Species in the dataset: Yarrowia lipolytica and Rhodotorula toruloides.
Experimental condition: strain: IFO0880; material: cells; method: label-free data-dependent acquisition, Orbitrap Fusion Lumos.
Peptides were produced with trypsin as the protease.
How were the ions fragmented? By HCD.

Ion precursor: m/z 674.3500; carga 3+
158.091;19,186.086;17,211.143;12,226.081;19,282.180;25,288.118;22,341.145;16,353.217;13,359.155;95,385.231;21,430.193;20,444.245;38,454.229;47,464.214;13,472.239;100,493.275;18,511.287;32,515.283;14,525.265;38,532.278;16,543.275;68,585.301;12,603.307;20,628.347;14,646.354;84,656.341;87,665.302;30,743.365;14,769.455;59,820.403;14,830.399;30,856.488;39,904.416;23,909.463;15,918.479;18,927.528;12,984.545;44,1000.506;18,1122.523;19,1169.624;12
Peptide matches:
* NAPSAPAAATGGAGASPELAALR [90%]
PTMs: none; Molecular formula: C85H141N27O30; Theoretical neutral mass: 2020.0338 Da; Precursor mass error: -2.8 ppm; Bonds covered: 6 of 22; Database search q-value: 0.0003; Protein's organism: Rhodotorula toruloides
Annotated peaks:
158.091;19 <a2>,186.086;17 <b2>,211.143;12 <?>,226.081;19 <?>,282.180;25 <?>,288.118;22 <?>,341.145;16 <?>,353.217;13 <?>,359.155;95 <?>,385.231;21 <y7(2+)>,430.193;20 <?>,444.245;38 <?>,454.229;47 <?>,464.214;13 <?>,472.239;100 <?>,493.275;18 <?>,511.287;32 <?>,515.283;14 <?>,525.265;38 <?>,532.278;16 <?>,543.275;68 <?>,585.301;12 <?>,603.307;20 <?>,628.347;14 <?>,646.354;84 <?>,656.341;87 <?>,665.302;30 <?>,743.365;14 <?>,769.455;59 <y7>,820.403;14 <?>,830.399;30 <?>,856.488;39 <y8>,904.416;23 <?>,909.463;15 <?>,918.479;18 <y21(2+)>,927.528;12 <y9>,984.545;44 <y10>,1000.506;18 <?>,1122.523;19 <?>,1169.624;12 <y13>